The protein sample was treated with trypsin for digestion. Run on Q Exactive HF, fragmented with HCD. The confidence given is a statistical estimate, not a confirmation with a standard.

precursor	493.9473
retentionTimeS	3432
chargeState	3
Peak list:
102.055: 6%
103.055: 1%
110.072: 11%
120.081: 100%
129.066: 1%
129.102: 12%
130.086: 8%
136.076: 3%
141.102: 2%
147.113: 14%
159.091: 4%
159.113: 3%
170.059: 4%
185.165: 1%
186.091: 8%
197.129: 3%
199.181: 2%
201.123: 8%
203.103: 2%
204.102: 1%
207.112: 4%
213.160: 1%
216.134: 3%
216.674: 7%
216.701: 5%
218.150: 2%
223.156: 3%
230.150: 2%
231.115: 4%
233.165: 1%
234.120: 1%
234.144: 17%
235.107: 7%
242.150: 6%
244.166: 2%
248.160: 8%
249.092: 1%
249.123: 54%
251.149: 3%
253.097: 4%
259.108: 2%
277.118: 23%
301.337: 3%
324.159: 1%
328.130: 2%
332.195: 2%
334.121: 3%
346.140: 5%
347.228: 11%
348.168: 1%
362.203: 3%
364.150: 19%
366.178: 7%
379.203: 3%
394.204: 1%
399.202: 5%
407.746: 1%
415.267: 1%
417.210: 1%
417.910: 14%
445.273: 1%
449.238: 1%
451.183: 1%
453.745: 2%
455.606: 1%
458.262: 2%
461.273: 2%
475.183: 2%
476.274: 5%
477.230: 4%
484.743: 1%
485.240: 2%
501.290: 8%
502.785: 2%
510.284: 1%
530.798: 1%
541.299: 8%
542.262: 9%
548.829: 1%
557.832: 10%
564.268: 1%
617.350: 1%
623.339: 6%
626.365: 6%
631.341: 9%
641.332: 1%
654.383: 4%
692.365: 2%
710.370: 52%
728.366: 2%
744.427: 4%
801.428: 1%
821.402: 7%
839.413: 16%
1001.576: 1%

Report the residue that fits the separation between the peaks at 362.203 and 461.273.
The spacing of 99.070 matches valine (V), whose residue mass is 99.068.

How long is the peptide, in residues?
14 residues in total.

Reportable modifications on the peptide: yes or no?
Negative.

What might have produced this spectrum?
DLHLGDRVLVGGTK 99%

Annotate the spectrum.
y12^3 (417.91), y1 (147.11), y1-H2O (129.10), H immonium (110.07), y11^2 (557.83), a2 (201.12), y10^2 (501.29), y1-NH3 (130.09), y2 (248.16), b3 (366.18), y12^2 (626.37), y4 (362.20), b8^2 (453.75), y2-H2O (230.15), y5 (461.27), y12-H2O^2 (617.35), y13^3 (455.61), b9^2 (510.28), y8^2 (415.27), y10 (1001.58), b3-H2O (348.17), y11-H2O^2 (548.83)
Looks chimeric with: FESFEISK (2+, m/z 493.75): y2 (234.14), b2 (277.12), y3 (347.23), b3 (364.15), y4 (476.27), y5 (623.34), y6 (710.37), y7 (839.41)